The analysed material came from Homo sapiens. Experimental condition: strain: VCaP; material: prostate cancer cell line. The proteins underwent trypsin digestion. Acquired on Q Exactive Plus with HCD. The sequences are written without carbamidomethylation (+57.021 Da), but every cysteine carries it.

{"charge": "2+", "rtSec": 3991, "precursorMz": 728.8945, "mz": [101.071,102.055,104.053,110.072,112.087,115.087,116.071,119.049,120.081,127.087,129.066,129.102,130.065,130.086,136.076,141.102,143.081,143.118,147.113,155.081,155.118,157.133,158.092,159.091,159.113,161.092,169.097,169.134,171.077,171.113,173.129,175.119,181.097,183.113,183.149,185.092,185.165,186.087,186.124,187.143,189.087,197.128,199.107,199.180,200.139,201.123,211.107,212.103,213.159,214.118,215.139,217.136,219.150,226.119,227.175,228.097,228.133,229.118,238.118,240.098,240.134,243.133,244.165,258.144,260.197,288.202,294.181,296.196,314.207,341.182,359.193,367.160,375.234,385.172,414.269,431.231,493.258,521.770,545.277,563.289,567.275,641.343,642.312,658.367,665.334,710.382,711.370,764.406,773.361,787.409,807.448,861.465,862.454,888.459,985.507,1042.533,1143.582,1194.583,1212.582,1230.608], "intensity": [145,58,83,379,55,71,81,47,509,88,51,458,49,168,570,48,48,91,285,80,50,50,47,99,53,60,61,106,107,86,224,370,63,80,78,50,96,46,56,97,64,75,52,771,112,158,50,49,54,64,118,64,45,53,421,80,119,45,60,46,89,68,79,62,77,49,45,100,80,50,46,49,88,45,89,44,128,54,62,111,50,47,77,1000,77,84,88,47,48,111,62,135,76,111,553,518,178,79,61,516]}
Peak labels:
175.119: y1 +R
288.202: y2 +I
375.234: y3 +S
658.367: y5 +PW
787.409: y6 +E
888.459: y7 +T
985.507: y8 +P
493.258: y8++
1042.533: y9 +G
521.770: y9++
1143.582: y10 +T
1230.608: y11 +S
227.175: b2 +LL
314.207: b3 +S
158.092: y1-NH3
641.343: y5-NH3
563.289: y10-H2O++
296.196: b3-H2O
199.180: a2
127.087: int(GP-CO)
155.081: int(GP)
161.092: int(ST-CO)
171.077: int(ST-H2O)
171.113: int(PT-CO)
173.129: int(LS-CO)
181.097: int(PT-H2O)
183.113: int(LS-H2O)
189.087: int(ST)
199.107: int(PT)
201.123: int(LS)
359.193: int(LSTG)
385.172: int(GPTE)
102.055: E immonium
112.087: R-NH3 immonium
159.091: W immonium
Sequence: LLSTGPTEPWSIR
Certainty: 0.99
Chemical formula: C66H105N17O20
Calculated mass: 1455.7722 Da
Precursor error: +1.6 ppm
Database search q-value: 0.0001
Neutral mass: 1455.774 Da